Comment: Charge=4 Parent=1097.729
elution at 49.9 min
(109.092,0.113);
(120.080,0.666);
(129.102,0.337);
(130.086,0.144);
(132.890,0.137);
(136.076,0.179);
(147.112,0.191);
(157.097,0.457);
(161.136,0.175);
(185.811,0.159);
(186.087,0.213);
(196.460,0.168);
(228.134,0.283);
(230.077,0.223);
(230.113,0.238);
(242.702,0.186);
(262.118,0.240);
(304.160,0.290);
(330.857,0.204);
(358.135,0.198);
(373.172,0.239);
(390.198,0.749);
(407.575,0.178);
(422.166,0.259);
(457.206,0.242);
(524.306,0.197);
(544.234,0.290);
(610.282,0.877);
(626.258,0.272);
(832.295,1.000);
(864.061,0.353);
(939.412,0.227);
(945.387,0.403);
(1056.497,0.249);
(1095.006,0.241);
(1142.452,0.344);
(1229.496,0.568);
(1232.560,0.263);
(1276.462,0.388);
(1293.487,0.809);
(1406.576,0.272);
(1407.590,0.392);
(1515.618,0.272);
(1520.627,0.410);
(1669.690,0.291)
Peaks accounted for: y1 +K = 147.112, y3 +NE = 390.198, y5 +GY = 610.282, y6 +C(+119.00) = 832.295, y7 +L = 945.387, y10 +SNM(+15.99) = 1293.487, y11 +L = 1406.576, y12 +N = 1520.627, b2 +VG = 157.097, b3 +A = 228.134, b5 +ND = 457.206, b6 +S = 544.234, b11 = 1056.497, y1-NH3 = 130.086, y3-NH3 = 373.172, y9-CH4SO = 1142.452, y10-CH4SO = 1229.496, y10-NH3 = 1276.462, b10-H2O = 939.412, a2 = 129.102, int(AN) = 186.087, int(ND) = 230.077, int(TQ) = 230.113, int(FN) = 262.118, int(GAND) = 358.135, imm. F = 120.080, imm. Y = 136.076, y11 iso1 = 1407.590
Call: VGANDSPTSQVDNDNKYWITQGQAMFNLSNM(+15.99)LC(+119.00)GYNEK
Conf.: 40%

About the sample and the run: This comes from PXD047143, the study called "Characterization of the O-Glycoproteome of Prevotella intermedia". Sample organism: Prevotella intermedia ATCC 25611 = DSM 20706. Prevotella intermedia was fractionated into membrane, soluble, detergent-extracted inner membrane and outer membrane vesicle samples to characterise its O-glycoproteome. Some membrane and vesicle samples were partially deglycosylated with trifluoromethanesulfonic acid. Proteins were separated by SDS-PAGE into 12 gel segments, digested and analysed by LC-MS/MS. Sample details: strain: ATCC 25611. The digestion used trypsin. Source instrument: Orbitrap Fusion Lumos.